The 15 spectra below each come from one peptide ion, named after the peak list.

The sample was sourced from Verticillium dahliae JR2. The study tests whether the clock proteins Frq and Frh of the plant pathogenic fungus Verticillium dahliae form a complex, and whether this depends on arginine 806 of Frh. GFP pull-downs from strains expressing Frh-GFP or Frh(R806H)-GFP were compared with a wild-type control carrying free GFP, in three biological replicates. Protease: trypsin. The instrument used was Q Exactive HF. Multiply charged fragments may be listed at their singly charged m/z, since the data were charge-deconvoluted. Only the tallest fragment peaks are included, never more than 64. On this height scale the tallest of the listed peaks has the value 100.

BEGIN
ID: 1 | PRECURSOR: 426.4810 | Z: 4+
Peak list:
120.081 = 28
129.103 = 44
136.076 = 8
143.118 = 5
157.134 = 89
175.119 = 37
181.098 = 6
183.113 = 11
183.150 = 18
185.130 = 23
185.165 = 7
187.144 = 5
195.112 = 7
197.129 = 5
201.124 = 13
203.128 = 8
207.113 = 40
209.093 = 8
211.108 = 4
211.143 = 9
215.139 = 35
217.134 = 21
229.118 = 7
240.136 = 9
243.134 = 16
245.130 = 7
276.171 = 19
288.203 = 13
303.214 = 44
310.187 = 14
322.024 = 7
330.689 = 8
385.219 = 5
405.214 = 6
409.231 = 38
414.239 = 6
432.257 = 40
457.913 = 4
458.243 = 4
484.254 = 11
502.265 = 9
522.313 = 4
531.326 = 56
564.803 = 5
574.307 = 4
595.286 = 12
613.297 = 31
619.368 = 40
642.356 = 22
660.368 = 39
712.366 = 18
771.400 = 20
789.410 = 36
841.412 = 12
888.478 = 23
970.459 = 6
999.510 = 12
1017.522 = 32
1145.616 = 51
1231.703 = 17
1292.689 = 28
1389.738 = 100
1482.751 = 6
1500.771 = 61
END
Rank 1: ALEPFKEVEEVEKR (very strong)
Assignments: 120.08: immonium F; 157.13: a2; 175.12: y1; 185.13: b2; 201.12: int EV-CO; 211.11: int EV-H2O; 215.14: int LE-CO; 217.13: int PF-CO; 229.12: int EV; 243.13: int LE; 245.13: int PF; 276.17: int FK; 303.21: y2; 330.69: y5^2; 405.21: int FKE; 432.26: y3; 502.27: int EPFK; 531.33: y4; 564.80: y9-NH3^2; 642.36: y5-H2O; 660.37: y5; 771.40: y6-H2O; 789.41: y6; 888.48: y7; 999.51: y8-H2O; 1017.52: y8; 1145.62: y9; 1292.69: y10; 1389.74: y11; 1500.77: y12-H2O

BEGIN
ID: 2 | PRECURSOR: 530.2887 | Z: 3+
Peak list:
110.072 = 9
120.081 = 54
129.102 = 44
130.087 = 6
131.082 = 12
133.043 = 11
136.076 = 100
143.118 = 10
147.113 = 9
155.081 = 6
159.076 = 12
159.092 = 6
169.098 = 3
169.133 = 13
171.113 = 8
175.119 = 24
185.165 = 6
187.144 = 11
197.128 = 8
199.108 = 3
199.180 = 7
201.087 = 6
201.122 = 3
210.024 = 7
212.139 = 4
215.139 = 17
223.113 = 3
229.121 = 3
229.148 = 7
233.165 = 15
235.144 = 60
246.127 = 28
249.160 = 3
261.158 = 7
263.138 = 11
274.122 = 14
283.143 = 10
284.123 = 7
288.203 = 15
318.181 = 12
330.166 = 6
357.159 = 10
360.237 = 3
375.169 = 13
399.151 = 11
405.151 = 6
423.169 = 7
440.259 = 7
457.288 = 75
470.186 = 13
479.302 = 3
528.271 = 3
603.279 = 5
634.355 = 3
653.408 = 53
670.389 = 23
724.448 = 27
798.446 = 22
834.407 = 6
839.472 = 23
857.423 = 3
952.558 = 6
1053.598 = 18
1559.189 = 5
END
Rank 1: YVC[+57.0215]LTLDAPVPGKR (very strong)
Assignments: 133.04: immonium C(cam); 136.08: immonium Y; 155.08: int PG; 169.10: int AP; 169.13: int PV-CO; 175.12: y1; 187.14: int LT-CO; 197.13: int PV; 215.14: int LT; 229.15: y4^2; 235.14: a2; 246.13: int C[+57.0215]L-CO; 263.14: b2; 274.12: int C[+57.0215]L; 284.12: int DAP; 330.17: int TLD; 357.16: int C[+57.0215]LT-H2O; 360.24: y3; 375.17: int C[+57.0215]LT; 423.17: b3; 440.26: y4-NH3; 457.29: y4; 653.41: y6; 724.45: y7; 839.47: y8; 952.56: y9; 1053.60: y10

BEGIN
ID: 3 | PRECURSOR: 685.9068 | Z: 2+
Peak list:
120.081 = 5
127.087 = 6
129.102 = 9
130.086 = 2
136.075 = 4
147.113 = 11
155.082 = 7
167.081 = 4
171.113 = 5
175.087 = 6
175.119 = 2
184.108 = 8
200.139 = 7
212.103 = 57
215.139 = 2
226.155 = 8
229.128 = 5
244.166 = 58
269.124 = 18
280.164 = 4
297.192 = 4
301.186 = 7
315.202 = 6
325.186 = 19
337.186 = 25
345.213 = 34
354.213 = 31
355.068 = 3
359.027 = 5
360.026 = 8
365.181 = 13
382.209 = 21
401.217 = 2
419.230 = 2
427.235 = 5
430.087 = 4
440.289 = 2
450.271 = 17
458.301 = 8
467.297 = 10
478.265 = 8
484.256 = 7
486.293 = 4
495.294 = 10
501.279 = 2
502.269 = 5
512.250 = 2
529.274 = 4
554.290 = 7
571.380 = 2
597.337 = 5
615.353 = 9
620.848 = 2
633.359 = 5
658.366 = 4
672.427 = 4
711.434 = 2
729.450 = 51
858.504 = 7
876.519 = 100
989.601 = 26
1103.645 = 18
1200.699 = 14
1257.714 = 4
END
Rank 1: IGPNIFGTIITPK (very strong)
Assignments: 120.08: immonium F; 127.09: int GP-CO; 129.10: y1-H2O; 130.09: y1-NH3; 147.11: y1; 155.08: int GP; 171.11: b2; 184.11: int PN-CO; 212.10: int PN; 215.14: int TI; 226.16: y2-H2O; 244.17: y2; 269.12: int GPN; 325.19: int PNI; 345.21: y3; 354.21: a4; 365.18: b4-NH3; 382.21: b4; 419.23: int IFGT; 440.29: y4-H2O; 458.30: y4; 467.30: a5; 478.27: b5-NH3; 495.29: b5; 529.27: int PNIFG; 571.38: y5; 620.85: y12-NH3^2; 672.43: y6; 711.43: y7-H2O; 729.45: y7; 858.50: y8-H2O; 876.52: y8; 989.60: y9; 1103.65: y10; 1200.70: y11; 1257.71: y12

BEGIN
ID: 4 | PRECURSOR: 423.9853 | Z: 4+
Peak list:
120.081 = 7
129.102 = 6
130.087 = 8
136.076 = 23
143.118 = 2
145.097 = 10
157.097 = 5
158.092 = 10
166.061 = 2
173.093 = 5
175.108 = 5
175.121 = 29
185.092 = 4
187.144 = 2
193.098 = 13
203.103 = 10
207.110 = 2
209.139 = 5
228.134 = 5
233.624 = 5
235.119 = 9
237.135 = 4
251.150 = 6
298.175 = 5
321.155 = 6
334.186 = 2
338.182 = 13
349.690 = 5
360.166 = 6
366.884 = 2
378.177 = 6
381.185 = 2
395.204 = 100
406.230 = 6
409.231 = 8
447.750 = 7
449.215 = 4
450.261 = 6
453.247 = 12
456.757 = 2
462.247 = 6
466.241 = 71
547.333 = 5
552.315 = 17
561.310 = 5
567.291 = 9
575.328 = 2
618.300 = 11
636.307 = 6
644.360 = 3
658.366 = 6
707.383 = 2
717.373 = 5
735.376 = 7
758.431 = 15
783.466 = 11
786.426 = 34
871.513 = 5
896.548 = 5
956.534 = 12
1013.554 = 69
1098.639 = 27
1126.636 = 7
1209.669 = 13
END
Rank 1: TTIHVPHLGGITAGYR (very strong)
Assignments: 136.08: immonium Y; 145.10: int TA-CO; 158.09: y1-NH3; 173.09: int TA; 175.11: a2; 175.12: y1; 185.09: b2-H2O; 203.10: b2; 209.14: int HV-CO; 228.13: int LGG; 233.62: y4^2; 235.12: int PH; 237.14: int HV; 251.15: int IH; 298.18: b3-H2O; 321.16: y2-NH3; 334.19: int HVP; 338.18: y2; 378.18: y3-NH3; 395.20: y3; 449.22: y4-NH3; 450.26: b8^2; 453.25: b4; 462.25: int PHLGG; 466.24: y4; 552.32: b5; 567.29: y5; 575.33: int PHLGGI; 758.43: a7; 786.43: b7; 956.53: b9; 1013.55: b10; 1098.64: a11; 1126.64: b11; 1209.67: b12-H2O

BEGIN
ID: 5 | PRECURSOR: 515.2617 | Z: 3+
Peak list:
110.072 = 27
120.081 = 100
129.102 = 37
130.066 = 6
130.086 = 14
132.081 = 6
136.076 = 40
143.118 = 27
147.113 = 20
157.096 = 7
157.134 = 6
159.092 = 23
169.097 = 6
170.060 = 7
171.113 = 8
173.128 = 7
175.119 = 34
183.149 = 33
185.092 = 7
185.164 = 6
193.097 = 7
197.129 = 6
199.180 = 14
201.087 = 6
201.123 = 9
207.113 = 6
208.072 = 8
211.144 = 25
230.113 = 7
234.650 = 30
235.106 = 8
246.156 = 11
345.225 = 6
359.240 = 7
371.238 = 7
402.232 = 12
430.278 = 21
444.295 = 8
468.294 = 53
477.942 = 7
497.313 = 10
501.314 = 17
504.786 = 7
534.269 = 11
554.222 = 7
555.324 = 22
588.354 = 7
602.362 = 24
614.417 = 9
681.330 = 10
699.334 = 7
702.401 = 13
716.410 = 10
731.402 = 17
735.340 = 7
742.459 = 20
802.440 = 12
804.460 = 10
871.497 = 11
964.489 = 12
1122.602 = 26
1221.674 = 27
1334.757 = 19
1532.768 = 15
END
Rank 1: EGNEAAVAAETAALAR (strong)
Assignments: 175.12: y1; 246.16: y2; 359.24: y3; 430.28: y4; 501.31: y5; 554.22: b6-H2O; 602.36: y6; 731.40: y7; 802.44: y8

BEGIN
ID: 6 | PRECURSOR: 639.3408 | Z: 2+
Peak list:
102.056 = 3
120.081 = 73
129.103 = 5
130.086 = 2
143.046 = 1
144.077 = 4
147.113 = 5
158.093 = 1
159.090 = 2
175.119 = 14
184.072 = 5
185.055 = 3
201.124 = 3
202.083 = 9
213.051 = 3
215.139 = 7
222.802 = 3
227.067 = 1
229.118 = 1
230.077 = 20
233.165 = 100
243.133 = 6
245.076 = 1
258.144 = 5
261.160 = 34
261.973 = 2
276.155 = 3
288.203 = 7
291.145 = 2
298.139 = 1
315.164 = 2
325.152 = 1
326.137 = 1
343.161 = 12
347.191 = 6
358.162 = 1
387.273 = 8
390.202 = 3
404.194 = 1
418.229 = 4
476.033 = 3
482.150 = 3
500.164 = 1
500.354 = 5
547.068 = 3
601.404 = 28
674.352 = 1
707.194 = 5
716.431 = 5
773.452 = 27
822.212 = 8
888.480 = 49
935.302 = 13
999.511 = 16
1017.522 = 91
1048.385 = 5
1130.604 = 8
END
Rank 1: FLEDGDTLVIR (very strong)
Assignments: 102.06: immonium E; 120.08: immonium F; 158.09: y1-NH3; 175.12: y1; 215.14: int TL; 227.07: int ED-H2O; 233.17: a2; 243.13: int LE; 245.08: int ED; 261.16: b2; 288.20: y2; 358.16: int LED; 387.27: y3; 390.20: b3; 500.35: y4; 601.40: y5; 716.43: y6; 773.45: y7; 888.48: y8; 999.51: y9-H2O; 1017.52: y9; 1130.60: y10

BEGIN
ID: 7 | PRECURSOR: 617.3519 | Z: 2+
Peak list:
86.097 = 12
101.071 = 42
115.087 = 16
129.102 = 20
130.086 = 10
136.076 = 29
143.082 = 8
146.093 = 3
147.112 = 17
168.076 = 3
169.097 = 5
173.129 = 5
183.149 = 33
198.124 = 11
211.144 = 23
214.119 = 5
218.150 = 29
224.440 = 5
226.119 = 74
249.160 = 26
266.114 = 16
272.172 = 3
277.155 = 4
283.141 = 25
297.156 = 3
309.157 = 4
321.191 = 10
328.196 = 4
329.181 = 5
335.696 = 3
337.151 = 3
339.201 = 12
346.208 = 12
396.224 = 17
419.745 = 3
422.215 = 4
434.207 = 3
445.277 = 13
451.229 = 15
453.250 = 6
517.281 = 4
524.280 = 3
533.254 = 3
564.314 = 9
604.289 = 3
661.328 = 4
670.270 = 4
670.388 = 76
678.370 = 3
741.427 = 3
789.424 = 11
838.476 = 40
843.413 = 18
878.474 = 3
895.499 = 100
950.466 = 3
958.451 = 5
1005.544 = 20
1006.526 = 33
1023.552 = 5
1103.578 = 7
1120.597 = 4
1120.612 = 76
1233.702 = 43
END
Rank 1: LPQGPAPQVQAK (very strong)
Assignments: 86.10: immonium L/I; 101.07: immonium Q; 129.10: y1-H2O; 130.09: y1-NH3; 147.11: y1; 169.10: int PA; 183.15: a2; 198.12: int PQ-CO; 211.14: b2; 218.15: y2; 226.12: int PQ; 283.14: int PQG; 297.16: int APQ; 321.19: b3-H2O; 328.20: y3-H2O; 329.18: y3-NH3; 335.70: y6^2; 339.20: b3; 346.21: y3; 396.22: b4; 419.75: y8^2; 445.28: y4; 451.23: int PQGPA; 524.28: int PQVQA; 564.31: b6; 670.39: y6; 741.43: y7; 789.42: b8; 838.48: y8; 878.47: y9-NH3; 895.50: y9; 1006.53: y10-NH3; 1023.55: y10; 1103.58: y11-NH3; 1120.61: y11; 1233.70: precursor

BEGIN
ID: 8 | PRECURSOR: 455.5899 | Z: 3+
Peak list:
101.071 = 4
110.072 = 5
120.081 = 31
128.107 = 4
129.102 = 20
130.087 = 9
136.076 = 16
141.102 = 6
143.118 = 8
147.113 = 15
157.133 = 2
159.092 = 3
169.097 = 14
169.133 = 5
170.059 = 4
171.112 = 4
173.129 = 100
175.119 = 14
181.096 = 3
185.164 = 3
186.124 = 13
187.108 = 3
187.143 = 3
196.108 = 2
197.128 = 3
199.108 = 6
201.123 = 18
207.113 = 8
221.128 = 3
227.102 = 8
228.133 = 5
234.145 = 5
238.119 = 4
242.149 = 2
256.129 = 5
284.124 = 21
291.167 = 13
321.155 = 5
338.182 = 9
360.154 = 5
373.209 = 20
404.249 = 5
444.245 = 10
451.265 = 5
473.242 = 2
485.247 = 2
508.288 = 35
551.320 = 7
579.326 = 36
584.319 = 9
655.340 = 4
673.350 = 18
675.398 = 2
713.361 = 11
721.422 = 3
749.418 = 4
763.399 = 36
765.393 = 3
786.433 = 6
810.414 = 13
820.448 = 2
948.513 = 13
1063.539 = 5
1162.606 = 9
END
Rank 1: KTLASDGIAGLYR (very strong)
Assignments: 136.08: immonium Y; 175.12: y1; 242.15: b5-H2O^2; 321.16: y2-NH3; 338.18: y2; 373.21: int TLAS; 451.27: y3; 508.29: y4; 579.33: y5; 655.34: b7-H2O; 673.35: b7; 786.43: b8

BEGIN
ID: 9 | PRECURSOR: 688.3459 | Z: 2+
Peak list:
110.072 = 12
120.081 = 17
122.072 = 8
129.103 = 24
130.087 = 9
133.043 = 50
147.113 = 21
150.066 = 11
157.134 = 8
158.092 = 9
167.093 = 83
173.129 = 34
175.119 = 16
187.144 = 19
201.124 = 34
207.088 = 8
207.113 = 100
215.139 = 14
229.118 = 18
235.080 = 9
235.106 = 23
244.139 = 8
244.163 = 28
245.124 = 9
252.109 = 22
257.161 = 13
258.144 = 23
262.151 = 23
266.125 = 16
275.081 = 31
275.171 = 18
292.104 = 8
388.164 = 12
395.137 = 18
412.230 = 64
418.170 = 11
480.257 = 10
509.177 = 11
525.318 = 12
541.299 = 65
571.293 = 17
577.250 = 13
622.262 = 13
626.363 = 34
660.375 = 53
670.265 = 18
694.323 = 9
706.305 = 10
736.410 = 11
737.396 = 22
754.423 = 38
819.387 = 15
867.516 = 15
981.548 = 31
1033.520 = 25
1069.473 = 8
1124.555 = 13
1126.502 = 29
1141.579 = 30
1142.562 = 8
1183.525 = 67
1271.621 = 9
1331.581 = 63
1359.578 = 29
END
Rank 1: SFC[+57.0215]NIQTIHQK (very strong)
Assignments: 110.07: immonium H; 120.08: immonium F; 129.10: y1-H2O; 130.09: y1-NH3; 133.04: immonium C(cam); 147.11: y1; 207.11: a2; 235.11: b2; 257.16: y2-H2O; 258.14: y2-NH3; 275.17: y2; 388.16: int C[+57.0215]NI; 395.14: b3; 412.23: y3; 480.26: int QTIH; 509.18: b4; 525.32: y4; 571.29: y9^2; 622.26: b5; 626.36: y5; 736.41: y6-H2O; 737.40: y6-NH3; 754.42: y6; 867.52: y7; 981.55: y8; 1124.56: y9-NH3; 1141.58: y9; 1271.62: y10-NH3

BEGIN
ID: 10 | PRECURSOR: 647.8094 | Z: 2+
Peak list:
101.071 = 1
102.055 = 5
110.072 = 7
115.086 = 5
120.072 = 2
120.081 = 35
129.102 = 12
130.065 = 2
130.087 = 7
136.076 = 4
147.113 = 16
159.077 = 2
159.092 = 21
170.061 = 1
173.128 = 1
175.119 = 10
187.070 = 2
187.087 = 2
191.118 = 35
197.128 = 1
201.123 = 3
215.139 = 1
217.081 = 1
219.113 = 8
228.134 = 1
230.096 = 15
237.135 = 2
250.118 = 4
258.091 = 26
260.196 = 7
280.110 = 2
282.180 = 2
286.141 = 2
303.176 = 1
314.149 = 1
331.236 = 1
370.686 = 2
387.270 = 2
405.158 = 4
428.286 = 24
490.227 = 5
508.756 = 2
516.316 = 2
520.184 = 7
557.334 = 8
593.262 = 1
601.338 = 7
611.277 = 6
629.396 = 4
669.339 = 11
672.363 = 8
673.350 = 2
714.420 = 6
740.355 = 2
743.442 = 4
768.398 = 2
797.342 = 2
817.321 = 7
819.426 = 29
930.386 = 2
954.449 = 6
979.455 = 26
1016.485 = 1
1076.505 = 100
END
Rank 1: AFPC[+57.0215]FDEPALK (very strong)
Assignments: 102.06: immonium E; 120.08: immonium F; 129.10: y1-H2O; 130.09: y1-NH3; 147.11: y1; 191.12: a2; 219.11: b2; 230.10: int PC[+57.0215]-CO; 258.09: int PC[+57.0215]; 260.20: y2; 282.18: int PAL; 331.24: y3; 405.16: int FPC[+57.0215]; 428.29: y4; 490.23: y8^2; 520.18: int PC[+57.0215]FD; 557.33: y5; 672.36: y6; 819.43: y7; 979.46: y8; 1076.51: y9

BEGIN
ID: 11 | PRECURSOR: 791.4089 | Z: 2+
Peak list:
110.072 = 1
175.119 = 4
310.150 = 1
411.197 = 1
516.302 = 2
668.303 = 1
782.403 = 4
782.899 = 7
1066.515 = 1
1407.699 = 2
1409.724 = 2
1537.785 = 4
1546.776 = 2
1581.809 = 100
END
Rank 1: ATHTQEVLGEQGRR (strong)
Assignments: 110.07: immonium H; 175.12: y1; 310.15: b3; 411.20: b4; 516.30: y4; 668.30: b6; 782.40: precursor-H2O^2; 782.90: precursor-NH3^2; 1066.52: b10; 1407.70: b13; 1409.72: y12; 1581.81: precursor

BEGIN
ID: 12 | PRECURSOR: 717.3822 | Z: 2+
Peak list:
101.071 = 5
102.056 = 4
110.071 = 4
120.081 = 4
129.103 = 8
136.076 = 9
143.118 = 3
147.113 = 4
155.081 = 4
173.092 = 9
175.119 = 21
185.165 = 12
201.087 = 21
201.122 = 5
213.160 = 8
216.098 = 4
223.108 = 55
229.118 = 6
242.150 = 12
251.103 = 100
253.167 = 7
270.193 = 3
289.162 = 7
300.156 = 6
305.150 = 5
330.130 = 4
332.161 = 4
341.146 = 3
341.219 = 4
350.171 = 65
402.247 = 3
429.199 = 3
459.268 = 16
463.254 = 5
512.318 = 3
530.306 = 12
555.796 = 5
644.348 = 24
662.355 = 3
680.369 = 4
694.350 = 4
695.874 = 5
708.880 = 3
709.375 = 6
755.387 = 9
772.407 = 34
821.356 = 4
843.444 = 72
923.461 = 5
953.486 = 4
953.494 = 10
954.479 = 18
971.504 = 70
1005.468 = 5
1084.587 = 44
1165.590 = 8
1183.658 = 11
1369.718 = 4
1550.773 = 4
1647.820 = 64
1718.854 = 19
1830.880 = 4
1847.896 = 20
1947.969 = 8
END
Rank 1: SYVIQAQNAGLNR (strong)
Assignments: 101.07: immonium Q; 136.08: immonium Y; 175.12: y1; 185.17: int VI-CO; 213.16: int VI; 223.11: a2; 242.15: int IQ; 251.10: b2; 289.16: y2; 332.16: b3-H2O; 341.22: int VIQ; 350.17: b3; 402.25: y3; 459.27: y4; 463.25: b4; 530.31: y5; 644.35: y6; 662.36: b6; 755.39: y7-NH3; 772.41: y7; 843.44: y8; 954.48: y9-NH3; 971.50: y9; 1084.59: y10; 1183.66: y11

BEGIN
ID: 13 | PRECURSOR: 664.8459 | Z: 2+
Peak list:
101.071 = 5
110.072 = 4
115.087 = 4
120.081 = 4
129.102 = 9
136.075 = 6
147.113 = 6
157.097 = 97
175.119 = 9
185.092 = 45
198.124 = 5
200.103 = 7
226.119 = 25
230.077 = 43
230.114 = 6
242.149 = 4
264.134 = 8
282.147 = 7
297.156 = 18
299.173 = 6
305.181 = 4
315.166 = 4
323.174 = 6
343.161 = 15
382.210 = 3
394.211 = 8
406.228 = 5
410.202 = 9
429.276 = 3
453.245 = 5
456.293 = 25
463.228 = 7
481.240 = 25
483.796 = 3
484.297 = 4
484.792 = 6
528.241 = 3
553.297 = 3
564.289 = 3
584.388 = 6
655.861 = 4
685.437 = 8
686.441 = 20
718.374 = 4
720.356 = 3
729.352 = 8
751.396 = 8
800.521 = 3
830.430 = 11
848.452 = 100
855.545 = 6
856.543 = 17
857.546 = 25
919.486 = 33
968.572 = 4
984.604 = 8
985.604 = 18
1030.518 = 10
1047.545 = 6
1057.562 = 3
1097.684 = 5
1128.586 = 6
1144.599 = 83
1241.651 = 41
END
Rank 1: SPPQAPPTFTGTK (very strong)
Assignments: 101.07: immonium Q; 120.08: immonium F; 129.10: y1-H2O; 147.11: y1; 157.10: a2; 185.09: b2; 198.12: int PQ-CO; 200.10: int QA; 226.12: int PQ; 264.13: b3-H2O; 282.15: b3; 297.16: int PQA; 305.18: y3; 323.17: int PPQ; 382.21: a4; 394.21: int PPQA; 406.23: y4; 410.20: b4; 453.25: a5; 463.23: b5-H2O; 481.24: b5; 553.30: y5; 564.29: y11-NH3^2; 751.40: y7; 848.45: y8; 919.49: y9; 1030.52: y10-NH3; 1047.55: y10; 1144.60: y11; 1241.65: y12

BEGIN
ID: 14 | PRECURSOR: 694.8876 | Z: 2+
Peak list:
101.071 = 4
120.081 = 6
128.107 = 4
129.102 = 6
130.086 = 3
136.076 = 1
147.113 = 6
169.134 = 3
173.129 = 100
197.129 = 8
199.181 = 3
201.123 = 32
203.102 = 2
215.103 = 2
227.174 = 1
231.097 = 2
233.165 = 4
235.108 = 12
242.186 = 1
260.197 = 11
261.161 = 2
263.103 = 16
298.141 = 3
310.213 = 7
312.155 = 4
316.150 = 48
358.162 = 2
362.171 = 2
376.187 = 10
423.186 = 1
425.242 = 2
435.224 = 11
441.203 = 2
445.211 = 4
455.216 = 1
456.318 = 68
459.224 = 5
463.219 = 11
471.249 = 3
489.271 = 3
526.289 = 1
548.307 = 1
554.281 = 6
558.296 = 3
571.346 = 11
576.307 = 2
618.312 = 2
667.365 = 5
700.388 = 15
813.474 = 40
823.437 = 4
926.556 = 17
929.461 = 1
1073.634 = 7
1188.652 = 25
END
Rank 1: TVDFILEDPVIK (very strong)
Assignments: 120.08: immonium F; 129.10: y1-H2O; 130.09: y1-NH3; 147.11: y1; 169.13: int PV-CO; 173.13: a2; 197.13: int PV; 199.18: int IL-CO; 201.12: b2; 215.10: int VD; 227.17: int IL; 233.17: int FI-CO; 235.11: int DF-CO; 242.19: y2-H2O; 260.20: y2; 261.16: int FI; 263.10: int DF; 298.14: b3-H2O; 310.21: int PVI; 312.16: int DPV; 316.15: b3; 358.16: int LED; 362.17: int VDF; 376.19: int DFI; 425.24: int DPVI; 435.22: a4; 445.21: b4-H2O; 455.22: int LEDP; 456.32: y4; 463.22: b4; 471.25: int ILED; 489.27: int DFIL; 548.31: a5; 558.30: b5-H2O; 571.35: y5; 576.31: b5; 700.39: y6; 813.47: y7; 926.56: y8; 1073.63: y9; 1188.65: y10

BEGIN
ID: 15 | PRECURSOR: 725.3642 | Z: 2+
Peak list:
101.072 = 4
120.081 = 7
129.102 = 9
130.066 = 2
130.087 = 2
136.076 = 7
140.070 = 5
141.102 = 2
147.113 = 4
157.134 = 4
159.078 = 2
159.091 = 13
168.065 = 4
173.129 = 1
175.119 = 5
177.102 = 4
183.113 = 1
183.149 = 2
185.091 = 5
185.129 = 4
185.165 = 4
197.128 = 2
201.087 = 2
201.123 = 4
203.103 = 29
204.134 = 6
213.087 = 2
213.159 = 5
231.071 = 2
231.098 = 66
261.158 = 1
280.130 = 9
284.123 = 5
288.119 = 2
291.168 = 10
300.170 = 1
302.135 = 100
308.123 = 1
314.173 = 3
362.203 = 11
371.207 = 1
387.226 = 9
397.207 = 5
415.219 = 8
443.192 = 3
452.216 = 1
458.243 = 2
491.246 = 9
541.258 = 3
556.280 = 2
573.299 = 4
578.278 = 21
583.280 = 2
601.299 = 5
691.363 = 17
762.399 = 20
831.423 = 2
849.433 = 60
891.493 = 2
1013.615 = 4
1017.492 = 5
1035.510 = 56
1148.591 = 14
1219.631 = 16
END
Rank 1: TEALWSALSEASGK (very strong)
Assignments: 129.10: y1-H2O; 130.09: y1-NH3; 147.11: y1; 157.13: int AL-CO; 159.08: int SA; 159.09: immonium W; 173.13: int LS-CO; 183.11: int LS-H2O; 185.13: int AL; 201.09: int EA; 201.12: int LS; 203.10: a2; 204.13: y2; 213.09: b2-H2O; 231.10: b2; 284.12: b3-H2O; 288.12: int SEA; 291.17: y3; 300.17: int LW; 302.14: b3; 314.17: int EAL; 362.20: y4; 371.21: int ALW; 387.23: a4; 397.21: b4-H2O; 415.22: b4; 458.24: int ALWS; 491.25: y5; 573.30: a5; 578.28: y6; 601.30: b5; 691.36: y7; 762.40: y8; 831.42: y9-H2O; 849.43: y9; 1017.49: y10-H2O; 1035.51: y10; 1148.59: y11; 1219.63: y12